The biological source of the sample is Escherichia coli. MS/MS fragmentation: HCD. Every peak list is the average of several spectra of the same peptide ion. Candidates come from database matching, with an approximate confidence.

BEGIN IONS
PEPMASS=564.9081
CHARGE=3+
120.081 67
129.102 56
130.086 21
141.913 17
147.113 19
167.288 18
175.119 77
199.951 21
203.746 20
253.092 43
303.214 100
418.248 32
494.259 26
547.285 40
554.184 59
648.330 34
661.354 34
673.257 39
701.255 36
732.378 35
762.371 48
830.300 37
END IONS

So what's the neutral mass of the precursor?
1691.702 Da, which is the difference m/z − 1.00728 multiplied by 3.

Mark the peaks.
{"y_2+": 303.214, "y_1+": 175.119, "Imm-F": 120.081, "b_5+": 554.184, "y_6+": 762.371, "b_2+": 253.092, "y_4+": 547.285, "a_6+": 673.257, "b_7+": 830.300, "b_6+": 701.255, "y_5+": 648.330, "y_3+": 418.248}

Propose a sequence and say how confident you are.
HDAS[+27.9949]DFETNTEDKR, high, 95%